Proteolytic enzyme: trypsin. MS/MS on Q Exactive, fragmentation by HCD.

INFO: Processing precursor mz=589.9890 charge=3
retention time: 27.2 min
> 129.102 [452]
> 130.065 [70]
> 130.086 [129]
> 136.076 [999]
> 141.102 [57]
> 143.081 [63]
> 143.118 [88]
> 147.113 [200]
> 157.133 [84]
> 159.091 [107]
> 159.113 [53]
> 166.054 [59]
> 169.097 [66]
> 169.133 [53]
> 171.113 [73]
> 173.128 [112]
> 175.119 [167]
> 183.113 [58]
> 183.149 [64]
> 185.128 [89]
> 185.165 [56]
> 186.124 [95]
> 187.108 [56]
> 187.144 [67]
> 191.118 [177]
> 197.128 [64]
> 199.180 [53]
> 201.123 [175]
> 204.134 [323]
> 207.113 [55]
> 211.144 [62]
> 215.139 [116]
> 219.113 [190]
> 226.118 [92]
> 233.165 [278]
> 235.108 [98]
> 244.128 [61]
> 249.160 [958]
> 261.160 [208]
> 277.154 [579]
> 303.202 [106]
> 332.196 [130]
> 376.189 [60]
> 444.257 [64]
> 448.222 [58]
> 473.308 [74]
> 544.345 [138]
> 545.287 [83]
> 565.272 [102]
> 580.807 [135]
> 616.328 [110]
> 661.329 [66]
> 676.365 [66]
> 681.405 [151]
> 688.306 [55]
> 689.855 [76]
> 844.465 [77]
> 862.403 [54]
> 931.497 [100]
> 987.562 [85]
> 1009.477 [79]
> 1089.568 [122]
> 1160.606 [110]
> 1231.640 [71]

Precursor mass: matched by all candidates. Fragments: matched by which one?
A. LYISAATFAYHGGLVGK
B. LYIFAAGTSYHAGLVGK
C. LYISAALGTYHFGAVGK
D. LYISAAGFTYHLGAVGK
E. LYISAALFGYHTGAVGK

B (LYIFAAGTSYHAGLVGK). b and y ions matched: 6 for A, 16 for B, 5 for C, 9 for D and 5 for E.

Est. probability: 99%
Ions assigned: y_1-H2O = 129.102; y_1-NH3 = 130.086; imm(Y) = 136.076; int(AA) = 143.081; int(GL-CO) = 143.118; y_1 = 147.113; int(GL) = 171.113; y_2-H2O = 186.124; y_2-NH3 = 187.108; int(FA-CO) = 191.118; y_2 = 204.134; int(FA) = 219.113; int(IF-CO) = 233.165; a_2 = 249.160; int(IF) = 261.160; b_2 = 277.154; y_3 = 303.202; int(IFA) = 332.196; y_5 = 473.308; y_6 = 544.345; y_11++ = 545.287; y_12++ = 580.807; y_13++ = 616.328; y_7 = 681.405; y_14++ = 689.855; y_8 = 844.465; y_9 = 931.497; y_11 = 1089.568; y_12 = 1160.606; y_13 = 1231.640